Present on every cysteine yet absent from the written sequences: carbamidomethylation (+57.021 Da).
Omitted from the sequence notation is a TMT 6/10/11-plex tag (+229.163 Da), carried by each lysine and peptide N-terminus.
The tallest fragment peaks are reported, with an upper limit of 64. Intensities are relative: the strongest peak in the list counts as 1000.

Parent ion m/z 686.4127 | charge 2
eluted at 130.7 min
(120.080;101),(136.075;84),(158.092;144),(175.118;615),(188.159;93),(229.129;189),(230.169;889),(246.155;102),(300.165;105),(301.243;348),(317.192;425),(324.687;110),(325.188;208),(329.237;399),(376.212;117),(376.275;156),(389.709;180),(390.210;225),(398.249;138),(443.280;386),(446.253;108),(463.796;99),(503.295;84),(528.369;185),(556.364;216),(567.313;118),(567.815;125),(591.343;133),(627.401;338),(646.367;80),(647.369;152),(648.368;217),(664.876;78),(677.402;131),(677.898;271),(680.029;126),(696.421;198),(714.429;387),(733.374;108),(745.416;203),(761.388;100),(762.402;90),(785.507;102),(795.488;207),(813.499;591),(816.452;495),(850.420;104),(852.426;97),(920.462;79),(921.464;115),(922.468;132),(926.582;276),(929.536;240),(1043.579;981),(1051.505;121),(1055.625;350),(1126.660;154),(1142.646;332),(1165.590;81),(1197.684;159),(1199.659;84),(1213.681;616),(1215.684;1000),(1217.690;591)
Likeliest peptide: VNLASVLEAAR [0.99]
PTMs: only the fixed ones
Elemental formula: C57[13C]4H107N16[15N]O18
Theoretical neutral mass: 1370.8085 Da
Precursor mass error: +1.7 ppm
Intensity explained: 58%
Bonds covered: 10 of 10
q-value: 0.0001
Organism: Felis catus
Stretches of unproven order: none
Peaks accounted for: 158.092 = y1-NH3, 175.118 = y1, 229.129 = y2-NH3, 230.169 = intact tag, 246.155 = y2, 300.165 = y3-NH3, 301.243 = a1, 317.192 = y3, 329.237 = b1, 443.280 = b2, 528.369 = a3, 556.364 = b3, 627.401 = b4, 677.402 = p-H2O^2, 677.898 = p-NH3^2, 696.421 = b5-H2O, 714.429 = b5, 745.416 = y7, 785.507 = a6, 795.488 = b6-H2O, 813.499 = b6, 816.452 = y8, 926.582 = b7, 929.536 = y9, 1043.579 = y10, 1055.625 = b8, 1126.660 = b9

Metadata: Sampled organism(s): Felis catus. Conditions of this sample: material: kidney medulla. The digesting enzyme was trypsin. Instrument used: Orbitrap Fusion Lumos.